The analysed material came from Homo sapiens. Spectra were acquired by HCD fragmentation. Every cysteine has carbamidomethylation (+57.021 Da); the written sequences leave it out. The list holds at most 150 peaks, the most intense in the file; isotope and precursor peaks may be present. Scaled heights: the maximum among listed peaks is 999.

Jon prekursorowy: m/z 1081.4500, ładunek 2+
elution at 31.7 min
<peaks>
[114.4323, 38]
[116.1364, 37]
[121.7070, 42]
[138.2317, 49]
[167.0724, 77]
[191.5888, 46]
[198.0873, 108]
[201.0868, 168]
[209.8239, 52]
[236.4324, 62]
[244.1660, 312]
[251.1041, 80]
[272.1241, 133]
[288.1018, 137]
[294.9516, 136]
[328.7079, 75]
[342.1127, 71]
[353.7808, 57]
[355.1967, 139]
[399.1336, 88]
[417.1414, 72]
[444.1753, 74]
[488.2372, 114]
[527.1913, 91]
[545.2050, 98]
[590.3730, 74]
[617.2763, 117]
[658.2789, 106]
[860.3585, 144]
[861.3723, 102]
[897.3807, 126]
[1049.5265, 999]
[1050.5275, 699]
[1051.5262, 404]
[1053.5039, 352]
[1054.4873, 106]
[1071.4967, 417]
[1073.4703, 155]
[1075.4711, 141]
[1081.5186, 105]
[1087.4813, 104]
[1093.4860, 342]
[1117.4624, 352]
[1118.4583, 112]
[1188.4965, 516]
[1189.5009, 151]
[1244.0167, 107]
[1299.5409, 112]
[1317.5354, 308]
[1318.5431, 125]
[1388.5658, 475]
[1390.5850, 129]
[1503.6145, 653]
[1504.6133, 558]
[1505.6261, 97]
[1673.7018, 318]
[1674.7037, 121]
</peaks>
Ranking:
1. GCAEAGLDAEAEQNEEDEPK	almost certain, 99%
PTMs: only the fixed ones | Formula: C85H132N24O40S | Theoretical neutral mass: 2160.8753 Da | Precursor mass error: +4.7 ppm | Share of listed intensity explained: 46% | Bond coverage: 10 of 19 | Protein match: G protein-activated inward rectifier potassium channel 4 (KCNJ5, P48544) | Protein positions: 388-407 | Species: Homo sapiens | Neutral mass: 2160.885 Da
Ions assigned:
201.0868,internal-AE
244.1660,y2
272.1241,internal-AEA
355.1967,y3-H2O
488.2372,y4
617.2763,y5
860.3585,y7
1117.4624,y9
1118.4583,y9 13C
1188.4965,y10
1189.5009,y10 13C
1299.5409,y11-H2O
1317.5354,y11
1318.5431,y11 13C
1388.5658,y12
1503.6145,y13
1504.6133,y13 13C
1505.6261,y13 13C2
1673.7018,y15
1674.7037,y15 13C